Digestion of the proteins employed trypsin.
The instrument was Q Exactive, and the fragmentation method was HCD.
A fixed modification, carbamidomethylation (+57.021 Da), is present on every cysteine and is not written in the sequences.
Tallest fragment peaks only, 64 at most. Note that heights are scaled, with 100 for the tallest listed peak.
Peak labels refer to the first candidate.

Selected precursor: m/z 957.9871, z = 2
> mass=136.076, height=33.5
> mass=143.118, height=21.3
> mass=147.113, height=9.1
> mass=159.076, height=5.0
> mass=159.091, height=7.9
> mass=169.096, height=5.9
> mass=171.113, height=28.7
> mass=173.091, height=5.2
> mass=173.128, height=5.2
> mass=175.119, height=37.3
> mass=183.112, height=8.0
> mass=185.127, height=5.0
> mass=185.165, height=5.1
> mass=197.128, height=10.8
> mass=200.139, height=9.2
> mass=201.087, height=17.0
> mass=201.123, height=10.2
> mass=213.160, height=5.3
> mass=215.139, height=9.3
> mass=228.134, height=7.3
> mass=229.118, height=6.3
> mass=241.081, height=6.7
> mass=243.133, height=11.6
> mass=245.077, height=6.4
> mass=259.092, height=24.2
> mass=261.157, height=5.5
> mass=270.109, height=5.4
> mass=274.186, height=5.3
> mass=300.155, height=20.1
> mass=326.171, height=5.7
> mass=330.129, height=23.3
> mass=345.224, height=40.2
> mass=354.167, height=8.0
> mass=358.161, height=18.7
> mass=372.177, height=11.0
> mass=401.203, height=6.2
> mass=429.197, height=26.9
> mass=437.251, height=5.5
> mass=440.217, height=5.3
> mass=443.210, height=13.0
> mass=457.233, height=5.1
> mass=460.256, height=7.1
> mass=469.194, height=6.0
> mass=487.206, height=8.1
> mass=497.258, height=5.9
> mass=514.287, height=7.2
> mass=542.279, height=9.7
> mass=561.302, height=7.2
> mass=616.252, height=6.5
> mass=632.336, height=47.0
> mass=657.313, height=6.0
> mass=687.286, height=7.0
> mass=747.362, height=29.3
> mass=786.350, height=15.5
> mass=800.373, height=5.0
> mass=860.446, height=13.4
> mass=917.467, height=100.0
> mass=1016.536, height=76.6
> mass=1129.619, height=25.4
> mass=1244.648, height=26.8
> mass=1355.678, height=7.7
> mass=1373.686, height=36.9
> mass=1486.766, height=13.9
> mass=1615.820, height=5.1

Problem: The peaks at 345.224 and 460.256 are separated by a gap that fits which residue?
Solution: The residue matching the gap of 115.032 is aspartate (D), residue mass 115.027.

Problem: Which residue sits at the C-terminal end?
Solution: Arginine, R.

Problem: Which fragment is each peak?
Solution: {"917.467": "y9", "1016.536": "y10", "632.336": "y6", "345.224": "y3", "175.119": "y1", "1373.686": "y13", "747.362": "y7", "171.113": "b2", "429.197": "b4", "1244.648": "y12", "1129.619": "y11", "259.092": "int(EE)", "330.129": "int(AEE)", "143.118": "a2", "300.155": "b3", "358.161": "int(IED)", "201.087": "int(AE)", "786.350": "b7", "1486.766": "y14", "860.446": "y8", "443.210": "int(AEEI)", "243.133": "int(EI)", "372.177": "int(EEI)", "201.123": "int(DI-28)", "542.279": "b5", "215.139": "int(EI-28)", "487.206": "int(EIED)", "354.167": "int(EEI-18)", "1355.678": "y13-18", "561.302": "y5", "514.287": "a5", "460.256": "y4", "241.081": "int(EE-18)", "245.077": "int(ED)", "229.118": "int(DI)", "401.203": "a4", "274.186": "y2", "213.160": "int(IV)", "173.091": "int(AT)", "185.165": "int(IV-28)", "1615.820": "y15"}

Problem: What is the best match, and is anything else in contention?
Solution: VAEEIEDIVGIDATDAVR
Conf.: confident